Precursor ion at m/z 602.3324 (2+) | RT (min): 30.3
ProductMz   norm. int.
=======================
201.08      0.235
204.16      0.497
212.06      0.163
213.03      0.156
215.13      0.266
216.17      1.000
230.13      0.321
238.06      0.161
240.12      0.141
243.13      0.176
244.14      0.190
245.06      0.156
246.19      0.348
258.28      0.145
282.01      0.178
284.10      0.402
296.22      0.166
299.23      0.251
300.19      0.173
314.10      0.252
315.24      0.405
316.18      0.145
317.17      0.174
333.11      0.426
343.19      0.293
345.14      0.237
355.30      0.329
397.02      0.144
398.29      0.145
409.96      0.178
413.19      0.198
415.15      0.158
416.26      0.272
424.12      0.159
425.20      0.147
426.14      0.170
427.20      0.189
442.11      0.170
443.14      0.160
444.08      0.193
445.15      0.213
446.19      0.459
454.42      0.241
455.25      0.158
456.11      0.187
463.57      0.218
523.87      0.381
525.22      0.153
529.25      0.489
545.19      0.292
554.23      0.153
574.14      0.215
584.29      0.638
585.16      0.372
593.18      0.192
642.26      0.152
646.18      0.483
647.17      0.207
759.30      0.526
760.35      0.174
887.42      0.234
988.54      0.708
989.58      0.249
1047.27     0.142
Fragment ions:
ion	m/z
y2 +GK	204.16
y3 +E	333.11
y4 +I	446.19
y5 +V	545.19
y6 +T	646.18
y7 +L	759.30
y8 +Q	887.42
y9 +T	988.54
b2 +SQ	216.17
b3 +T	317.17
b4 +Q	445.15
b4-H2O	427.20
b6-NH3	642.26
p-H2O(2+)	593.18
y6 iso1	647.17
y7 iso1	760.35
y9 iso1	989.58
Best candidate: SQTQLTVIEGK
Confidence: high
Other possibilities: none
Precursor error: -0.3 ppm | Intensity explained: 37% | Cleavages seen: 8 of 10 | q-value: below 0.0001 | Stretches of unproven order: S1-Q2, G10-K11

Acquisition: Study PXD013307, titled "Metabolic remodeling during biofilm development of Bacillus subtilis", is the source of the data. Material from Bacillus subtilis subsp. subtilis NCIB 3610 = ATCC 6051 = DSM 10 was analysed. Recorded for this sample: strain: NCIB 3610; material: pellicle biofilm cells; time: 28 h. Cleavage enzyme: trypsin. Fragmented using HCD. Low-resolution MS/MS; allow 0.5 m/z on fragment masses.